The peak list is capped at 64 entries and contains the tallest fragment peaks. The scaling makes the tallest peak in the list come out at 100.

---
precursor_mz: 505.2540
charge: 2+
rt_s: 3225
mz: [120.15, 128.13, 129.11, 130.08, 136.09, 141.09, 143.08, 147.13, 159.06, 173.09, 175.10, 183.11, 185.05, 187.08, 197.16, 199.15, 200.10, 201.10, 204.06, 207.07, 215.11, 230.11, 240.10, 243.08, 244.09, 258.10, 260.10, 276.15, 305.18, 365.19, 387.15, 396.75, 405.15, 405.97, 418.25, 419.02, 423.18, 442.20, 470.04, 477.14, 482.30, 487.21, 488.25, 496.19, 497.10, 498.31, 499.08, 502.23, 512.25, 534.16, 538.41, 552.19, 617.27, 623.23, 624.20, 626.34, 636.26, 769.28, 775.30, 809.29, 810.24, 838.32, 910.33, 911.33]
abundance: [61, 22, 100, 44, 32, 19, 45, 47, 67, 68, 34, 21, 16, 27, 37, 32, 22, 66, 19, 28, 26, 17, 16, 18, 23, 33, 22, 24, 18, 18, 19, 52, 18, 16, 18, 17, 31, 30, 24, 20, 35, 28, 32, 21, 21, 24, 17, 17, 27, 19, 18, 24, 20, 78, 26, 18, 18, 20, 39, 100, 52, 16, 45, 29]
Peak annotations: y1 +K = 147.13; y2 +E = 276.15; y3 +F = 423.18; y4 +E = 552.19; y5 +A = 623.23; y6 +W = 809.29; y7 +T = 910.33; b2 +VT = 201.10; b3 +W = 387.15; y1-H2O = 129.11; y4-H2O = 534.16; b2-H2O = 183.11; a2 = 173.09; y3-H2O or y6^2 = 405.15; parent-H2O^2 = 496.19; imm. F = 120.15; imm. W = 159.06; y5+i = 624.20; y6+i = 810.24; y7+i = 911.33
Candidate sequences:
- VTWAEFEK, confident
Mods: none | Formula: C48H68N10O14 | Calculated monoisotopic mass: 1008.4916 Da | Mass error: +1.8 ppm | Share of listed intensity explained: 46% | Bonds covered: 7 of 7 | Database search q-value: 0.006 | Measured neutral mass: 1008.493 Da | Residues whose order the peaks leave open: none

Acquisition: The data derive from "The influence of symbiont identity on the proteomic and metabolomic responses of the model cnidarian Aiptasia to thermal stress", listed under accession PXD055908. In terms of species, the sample is from Exaiptasia diaphana. The protease used was trypsin. How were the spectra acquired? On Orbitrap Fusion Lumos, using HCD. Low-resolution MS/MS; allow 0.5 m/z on fragment masses.